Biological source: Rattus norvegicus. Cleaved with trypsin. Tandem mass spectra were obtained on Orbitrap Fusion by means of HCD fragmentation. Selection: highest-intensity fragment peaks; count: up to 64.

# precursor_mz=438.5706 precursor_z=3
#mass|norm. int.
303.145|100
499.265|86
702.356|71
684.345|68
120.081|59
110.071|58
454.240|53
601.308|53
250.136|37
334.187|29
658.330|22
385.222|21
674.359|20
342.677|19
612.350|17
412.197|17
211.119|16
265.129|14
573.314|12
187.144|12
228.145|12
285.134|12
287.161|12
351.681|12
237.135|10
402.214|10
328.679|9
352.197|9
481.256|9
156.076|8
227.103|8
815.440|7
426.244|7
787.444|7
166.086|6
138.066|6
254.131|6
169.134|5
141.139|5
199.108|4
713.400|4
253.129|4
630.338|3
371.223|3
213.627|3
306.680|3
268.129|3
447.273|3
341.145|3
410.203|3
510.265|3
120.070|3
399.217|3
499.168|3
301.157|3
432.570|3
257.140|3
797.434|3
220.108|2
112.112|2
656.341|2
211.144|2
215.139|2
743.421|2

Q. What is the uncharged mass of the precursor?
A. 1312.690 Da, the result of (m/z minus 1.00728) times 3.

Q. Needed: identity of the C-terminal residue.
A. F, phenylalanine.

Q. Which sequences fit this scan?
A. ARPEFTLPVHF - high

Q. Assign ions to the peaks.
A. imm H = 110.071; imm F = 120.081; y1 = 166.086; int(TL-CO) = 187.144; int(PE-CO) = 199.108; b2-NH3 = 211.119; int(LP) = 211.144; int(TL) = 215.139; int(PE) = 227.103; b2 = 228.145; int(VH) = 237.135; y4++ = 250.136; y2-H2O = 285.134; b5++ = 301.157; y2 = 303.145; y5++ = 306.680; int(PVH) = 334.187; b6-H2O++ = 342.677; b6++ = 351.681; b7-H2O++ = 399.217; y3 = 402.214; a4 = 426.244; p-H2O+++ = 432.570; int(LPVH) = 447.273; b4 = 454.240; y4-H2O = 481.256; y4 = 499.265; a5 = 573.314; b5 = 601.308; y5 = 612.350; a6 = 674.359; b6-H2O = 684.345; b6 = 702.356; y6 = 713.400; a7 = 787.444; b7-H2O = 797.434; b7 = 815.440